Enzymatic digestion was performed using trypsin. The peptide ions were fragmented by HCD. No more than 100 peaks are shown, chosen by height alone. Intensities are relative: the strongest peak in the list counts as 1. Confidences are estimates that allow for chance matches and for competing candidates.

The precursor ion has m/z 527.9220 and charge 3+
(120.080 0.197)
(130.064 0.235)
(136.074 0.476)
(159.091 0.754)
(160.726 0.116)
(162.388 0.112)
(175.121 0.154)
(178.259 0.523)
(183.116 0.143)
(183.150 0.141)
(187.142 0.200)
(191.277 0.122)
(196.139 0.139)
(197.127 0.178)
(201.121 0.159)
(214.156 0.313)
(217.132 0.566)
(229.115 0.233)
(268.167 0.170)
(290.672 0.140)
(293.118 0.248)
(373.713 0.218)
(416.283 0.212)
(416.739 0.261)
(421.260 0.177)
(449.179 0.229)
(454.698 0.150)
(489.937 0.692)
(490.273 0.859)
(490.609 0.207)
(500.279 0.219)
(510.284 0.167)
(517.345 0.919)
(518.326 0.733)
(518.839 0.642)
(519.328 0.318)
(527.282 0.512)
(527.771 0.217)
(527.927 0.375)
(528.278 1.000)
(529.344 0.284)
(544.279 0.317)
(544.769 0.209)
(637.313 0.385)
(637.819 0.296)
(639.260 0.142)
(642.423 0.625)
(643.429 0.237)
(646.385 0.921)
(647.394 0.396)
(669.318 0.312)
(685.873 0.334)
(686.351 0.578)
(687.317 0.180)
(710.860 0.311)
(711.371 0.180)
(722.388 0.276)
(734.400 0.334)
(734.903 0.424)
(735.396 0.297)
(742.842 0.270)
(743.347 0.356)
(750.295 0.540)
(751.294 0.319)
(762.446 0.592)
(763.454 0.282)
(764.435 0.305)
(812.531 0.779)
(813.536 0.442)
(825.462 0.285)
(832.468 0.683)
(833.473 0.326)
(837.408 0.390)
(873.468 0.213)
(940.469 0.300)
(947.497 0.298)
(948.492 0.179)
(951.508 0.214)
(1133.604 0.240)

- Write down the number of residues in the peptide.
  It contains 12 residues.

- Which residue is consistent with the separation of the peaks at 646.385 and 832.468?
  The interval measures 186.083 and matches tryptophan (W), residue mass 186.079.

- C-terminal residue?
  Lysine [K].

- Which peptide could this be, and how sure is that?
  PFGM(ox)WDWETLRK
Match probability: 0.99

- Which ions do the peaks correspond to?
  120.080 [imm(F)]; 159.091 [imm(W)]; 217.132 [a2]; 416.739 [y6(2+)]; 449.179 [b4]; 500.279 [int(ETLR)]; 517.345 [y4]; 646.385 [y5]; 647.394 [y5 M+1]; 669.318 [y10(2+)]; 742.842 [y11(2+)]; 743.347 [y11(2+) M+1]; 750.295 [b6]; 751.294 [b6 M+1]; 832.468 [y6]; 833.473 [y6 M+1]; 947.497 [y7]; 948.492 [y7 M+1]